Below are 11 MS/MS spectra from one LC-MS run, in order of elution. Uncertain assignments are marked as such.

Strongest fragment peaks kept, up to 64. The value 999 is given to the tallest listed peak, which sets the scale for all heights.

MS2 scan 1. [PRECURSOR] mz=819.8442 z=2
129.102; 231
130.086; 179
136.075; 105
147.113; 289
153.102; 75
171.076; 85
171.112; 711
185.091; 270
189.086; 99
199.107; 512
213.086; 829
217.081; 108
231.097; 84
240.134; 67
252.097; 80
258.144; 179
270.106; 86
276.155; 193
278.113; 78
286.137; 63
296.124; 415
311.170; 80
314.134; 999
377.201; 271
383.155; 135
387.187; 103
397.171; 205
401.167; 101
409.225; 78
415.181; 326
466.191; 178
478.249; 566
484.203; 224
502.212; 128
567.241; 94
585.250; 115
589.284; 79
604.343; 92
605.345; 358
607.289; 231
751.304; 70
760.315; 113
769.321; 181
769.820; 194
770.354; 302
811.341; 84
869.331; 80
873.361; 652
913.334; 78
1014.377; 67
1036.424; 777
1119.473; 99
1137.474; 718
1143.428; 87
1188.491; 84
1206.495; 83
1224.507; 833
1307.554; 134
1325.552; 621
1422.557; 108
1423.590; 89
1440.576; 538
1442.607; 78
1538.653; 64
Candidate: TPDTSTYCYETTEK - 0.99
Peak identities:
| m/z | ion |
|---|---|
| 147.11 | y1 |
| 276.16 | y2 |
| 377.20 | y3 |
| 478.25 | y4 |
| 607.29 | y5 |
| 770.35 | y6 |
| 873.36 | y7 |
| 1036.42 | y8 |
| 1137.47 | y9 |
| 1224.51 | y10 |
| 1325.55 | y11 |
| 1440.58 | y12 |
| 769.32 | y13²⁺ |
| 199.11 | b2 |
| 314.13 | b3 |
| 415.18 | b4 |
| 502.21 | b5 |
| 869.33 | b8 |
| 129.10 | y1-H2O |
| 130.09 | y1-NH3 |
| 258.14 | y2-H2O |
| 589.28 | y5-H2O |
| 1206.50 | y10-H2O |
| 1422.56 | y12-H2O |
| 760.32 | y13-H2O²⁺ |
| 296.12 | b3-H2O |
| 397.17 | b4-H2O |
| 484.20 | b5-H2O |
| 585.25 | b6-H2O |
| 1014.38 | b9-H2O |
| 1143.43 | b10-H2O |
| 171.11 | a2 |
| 286.14 | a3 |
| 387.19 | a4 |
| 171.08 | TS-H2O internal |
| 185.09 | PD-CO internal |
| 189.09 | TS internal |
| 213.09 | PD internal |
| 217.08 | DT internal |
| 231.10 | ET internal |
| 401.17 | PDTS internal |
| 136.08 | Y immonium |
| 769.82 | y13²⁺ 13C |

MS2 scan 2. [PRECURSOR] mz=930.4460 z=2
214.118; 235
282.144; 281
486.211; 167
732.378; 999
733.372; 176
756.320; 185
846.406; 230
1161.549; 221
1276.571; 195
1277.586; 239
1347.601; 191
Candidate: VNPTTAN[Deamidated]SDLNPGATQMK - 0.85
Peak identities:
| m/z | ion |
|---|---|
| 846.41 | y8 |
| 1161.55 | y11 |
| 1276.57 | y12 |
| 1347.60 | y13 |
| 214.12 | b2 |

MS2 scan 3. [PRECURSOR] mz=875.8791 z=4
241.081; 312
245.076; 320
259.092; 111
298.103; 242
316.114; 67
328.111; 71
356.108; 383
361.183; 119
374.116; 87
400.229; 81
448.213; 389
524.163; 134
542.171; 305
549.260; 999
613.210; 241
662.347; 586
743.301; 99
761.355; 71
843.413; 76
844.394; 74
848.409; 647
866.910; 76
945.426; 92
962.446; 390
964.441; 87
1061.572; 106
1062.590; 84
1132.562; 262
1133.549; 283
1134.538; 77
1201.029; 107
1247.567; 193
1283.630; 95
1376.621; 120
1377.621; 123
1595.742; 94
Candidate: EDEEGAFGEHGSQGTYSNTKEN[Deamidated]GINGELTSADR - 0.90
Peak identities:
| m/z | ion |
|---|---|
| 361.18 | y3 |
| 448.21 | y4 |
| 549.26 | y5 |
| 662.35 | y6 |
| 848.41 | y8 |
| 962.45 | y9 |
| 1132.56 | y11 |
| 1247.57 | y12 |
| 1376.62 | y13 |
| 245.08 | b2 |
| 374.12 | b3 |
| 945.43 | y9-NH3 |
| 356.11 | b3-H2O |
| 542.17 | b5-H2O |
| 613.21 | b6-H2O |
| 241.08 | EE-H2O internal |
| 259.09 | EE internal |
| 298.10 | EEG-H2O internal |
| 316.11 | EEG internal |
| 1377.62 | y13 13C |

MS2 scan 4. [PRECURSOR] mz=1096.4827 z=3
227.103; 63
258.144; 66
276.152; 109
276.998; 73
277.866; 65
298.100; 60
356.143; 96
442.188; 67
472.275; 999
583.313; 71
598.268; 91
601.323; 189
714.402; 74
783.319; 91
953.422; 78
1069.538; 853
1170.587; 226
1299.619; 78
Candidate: PAESPDEGITTTEGEGEC[Carbamidomethyl]EQTPEELEPVEK - 0.60
Peak identities:
| m/z | ion |
|---|---|
| 276.15 | y2 |
| 472.28 | y4 |
| 601.32 | y5 |
| 714.40 | y6 |
| 1069.54 | y9 |
| 1170.59 | y10 |
| 783.32 | b8 |
| 258.14 | y2-H2O |
| 583.31 | y5-H2O |
| 227.10 | PE internal |
| 356.14 | PEE internal |
| 598.27 | PEELE internal |

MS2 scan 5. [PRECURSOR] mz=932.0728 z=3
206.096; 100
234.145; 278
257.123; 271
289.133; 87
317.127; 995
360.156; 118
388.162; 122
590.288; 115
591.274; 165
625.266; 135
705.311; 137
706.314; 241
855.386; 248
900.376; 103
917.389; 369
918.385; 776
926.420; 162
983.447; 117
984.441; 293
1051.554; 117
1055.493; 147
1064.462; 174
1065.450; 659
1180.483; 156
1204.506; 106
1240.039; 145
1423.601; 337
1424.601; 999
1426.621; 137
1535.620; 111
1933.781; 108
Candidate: MGQAGSTISNSHAQPFDFPDDNQN[Deamidated]SK - 0.65; else MGQAGSTISNSHAQPFDFPDDN[Deamidated]QNSK - 0.15; else MGQAGSTISNSHAQPFDFPDDNQ[Deamidated]NSK - 0.10
Peak identities (first sequence):
| m/z | ion |
|---|---|
| 234.15 | y2 |
| 591.27 | y5 |
| 706.31 | y6 |
| 918.39 | y8 |
| 1065.45 | y9 |
| 1180.48 | y10 |
| 1424.60 | y12 |
| 317.13 | b3 |
| 388.16 | b4 |
| 900.38 | y8-H2O |
| 1535.62 | y13-NH3 |
| 289.13 | a3 |
| 257.12 | GQA internal |
| 360.16 | PFD internal |

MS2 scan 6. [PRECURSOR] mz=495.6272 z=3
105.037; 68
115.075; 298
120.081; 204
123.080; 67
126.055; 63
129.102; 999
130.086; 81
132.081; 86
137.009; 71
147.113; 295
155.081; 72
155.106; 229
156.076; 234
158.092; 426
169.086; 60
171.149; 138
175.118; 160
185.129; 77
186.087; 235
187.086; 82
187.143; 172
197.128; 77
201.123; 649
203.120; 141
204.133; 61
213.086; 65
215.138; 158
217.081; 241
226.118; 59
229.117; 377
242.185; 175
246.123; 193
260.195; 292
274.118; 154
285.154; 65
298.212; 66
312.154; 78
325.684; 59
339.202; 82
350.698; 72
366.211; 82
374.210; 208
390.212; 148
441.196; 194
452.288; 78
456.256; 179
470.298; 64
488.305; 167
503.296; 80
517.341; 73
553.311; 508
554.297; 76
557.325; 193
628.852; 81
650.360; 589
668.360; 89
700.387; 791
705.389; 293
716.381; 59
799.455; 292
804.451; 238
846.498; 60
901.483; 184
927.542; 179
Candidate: LTLALAPGPPPPPSR with an M+1 precursor - 0.98
Peak identities:
| m/z | ion |
|---|---|
| 175.12 | y1 |
| 456.26 | y4 |
| 553.31 | y5 |
| 650.36 | y6 |
| 325.68 | y6²⁺ |
| 374.21 | y7²⁺ |
| 901.48 | y9 |
| 215.14 | b2 |
| 158.09 | y1-NH3 |
| 197.13 | b2-H2O |
| 187.14 | a2 |
| 226.12 | APG internal |
| 298.21 | LAL internal |
| 339.20 | LAPG internal |

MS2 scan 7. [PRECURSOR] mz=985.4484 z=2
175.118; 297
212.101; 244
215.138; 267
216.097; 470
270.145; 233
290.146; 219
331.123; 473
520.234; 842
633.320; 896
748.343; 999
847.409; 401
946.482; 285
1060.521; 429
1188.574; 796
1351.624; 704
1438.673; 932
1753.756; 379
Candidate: SQDAESYQNVVDLTEDR with an M+1 precursor - 0.99
Peak identities:
| m/z | ion |
|---|---|
| 175.12 | y1 |
| 290.15 | y2 |
| 520.23 | y4 |
| 633.32 | y5 |
| 748.34 | y6 |
| 847.41 | y7 |
| 946.48 | y8 |
| 1060.52 | y9 |
| 1188.57 | y10 |
| 1438.67 | y12 |
| 216.10 | b2 |
| 331.12 | b3 |
| 215.14 | LT internal |

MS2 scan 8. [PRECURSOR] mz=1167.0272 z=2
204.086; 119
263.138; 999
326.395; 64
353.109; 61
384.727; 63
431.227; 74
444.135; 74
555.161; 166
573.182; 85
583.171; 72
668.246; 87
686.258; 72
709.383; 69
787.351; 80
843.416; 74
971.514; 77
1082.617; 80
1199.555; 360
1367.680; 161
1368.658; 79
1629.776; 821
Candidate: EN[Deamidated]GSDSLPSSAGSGDKPLSDPAPF - 0.60
Peak identities:
| m/z | ion |
|---|---|
| 263.14 | y2 |
| 431.23 | y4 |
| 843.42 | y8 |
| 971.51 | y9 |
| 1629.78 | y17 |
| 573.18 | b6-H2O |
| 686.26 | b7-H2O |

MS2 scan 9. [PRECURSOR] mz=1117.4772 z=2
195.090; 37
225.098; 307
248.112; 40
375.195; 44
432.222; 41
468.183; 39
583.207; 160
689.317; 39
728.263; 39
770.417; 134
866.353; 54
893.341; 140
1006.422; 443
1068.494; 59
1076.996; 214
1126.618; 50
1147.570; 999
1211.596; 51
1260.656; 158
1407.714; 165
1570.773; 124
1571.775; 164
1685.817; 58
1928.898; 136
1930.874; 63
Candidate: HSAGDDY[Phospho]FIPSQAFLEAER with an M+1 precursor - 0.40; else HS[Phospho]AGDDYFIPSQAFLEAER with an M+1 precursor - 0.25; else HSAGDDYFIPS[Phospho]QAFLEAER with an M+1 precursor - 0.20
Peak identities (first sequence):
| m/z | ion |
|---|---|
| 375.20 | y3 |
| 1147.57 | y10 |
| 1260.66 | y11 |
| 1407.71 | y12 |
| 225.10 | b2 |
| 468.18 | b5 |
| 583.21 | b6 |

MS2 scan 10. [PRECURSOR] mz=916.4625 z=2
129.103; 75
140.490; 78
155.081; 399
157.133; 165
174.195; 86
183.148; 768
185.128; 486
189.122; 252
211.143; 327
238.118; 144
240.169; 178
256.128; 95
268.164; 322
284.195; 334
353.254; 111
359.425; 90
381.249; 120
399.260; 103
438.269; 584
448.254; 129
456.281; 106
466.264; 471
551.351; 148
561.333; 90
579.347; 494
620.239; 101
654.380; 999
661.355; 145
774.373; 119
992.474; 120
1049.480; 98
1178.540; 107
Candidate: AIVFETMEAGEPTGPILG - 0.99
Peak identities:
| m/z | ion |
|---|---|
| 189.12 | y2 |
| 399.26 | y4 |
| 456.28 | y5 |
| 654.38 | y7 |
| 185.13 | b2 |
| 284.20 | b3 |
| 661.36 | b6 |
| 992.47 | b9 |
| 1178.54 | b11 |
| 381.25 | y4-H2O |
| 157.13 | a2 |
| 238.12 | PTG-H2O internal |
| 256.13 | PTG internal |
| 268.16 | GPI internal |
| 466.26 | PTGPI internal |
| 579.35 | PTGPIL internal |

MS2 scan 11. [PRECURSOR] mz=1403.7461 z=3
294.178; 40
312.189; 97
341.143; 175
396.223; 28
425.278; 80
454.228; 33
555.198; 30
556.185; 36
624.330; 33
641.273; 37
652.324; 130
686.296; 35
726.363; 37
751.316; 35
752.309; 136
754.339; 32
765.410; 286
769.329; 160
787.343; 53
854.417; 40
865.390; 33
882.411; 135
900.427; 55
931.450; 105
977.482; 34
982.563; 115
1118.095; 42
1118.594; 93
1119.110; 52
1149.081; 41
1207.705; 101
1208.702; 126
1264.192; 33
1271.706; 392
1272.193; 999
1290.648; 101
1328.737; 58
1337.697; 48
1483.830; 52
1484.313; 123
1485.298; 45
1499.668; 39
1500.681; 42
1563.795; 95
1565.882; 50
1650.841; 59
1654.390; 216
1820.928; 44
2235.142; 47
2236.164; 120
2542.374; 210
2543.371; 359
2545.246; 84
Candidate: QAEEDLTLPQDPTIIPPLPLQ[Deamidated]DTDLSSAPKPVAAATTVPR with an M+2 precursor - 0.85
Peak identities:
| m/z | ion |
|---|---|
| 982.56 | y10 |
| 1207.71 | y12 |
| 1565.88 | y16 |
| 2236.16 | y22 |
| 1118.59 | y22²⁺ |
| 2543.37 | y25 |
| 1272.19 | y25²⁺ |
| 1328.74 | y26²⁺ |
| 1484.31 | y29²⁺ |
| 1654.39 | y32²⁺ |
| 686.30 | b6 |
| 787.34 | b7 |
| 900.43 | b8 |
| 555.20 | b5-H2O |
| 556.19 | b5-NH3 |
| 769.33 | b7-H2O |
| 882.41 | b8-H2O |
| 294.18 | TLP-H2O internal |
| 312.19 | TLP internal |
| 341.14 | PQD internal |
| 454.23 | LPQD internal |
| 652.32 | PQDPTI internal |
| 1208.70 | y12 13C |

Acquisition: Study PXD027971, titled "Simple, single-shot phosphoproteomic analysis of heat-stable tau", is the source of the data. The study's record names Macaca mulatta and Rattus norvegicus. Sample conditions: material: dorsolateral prefrontal cortex; time: 19.5 years of age; age group: aged, low tau phosphorylation; extract: heat-stable fraction, total lysate (unenriched). Peptides were produced with trypsin as the protease. Measurements were performed with Q Exactive as the instrument.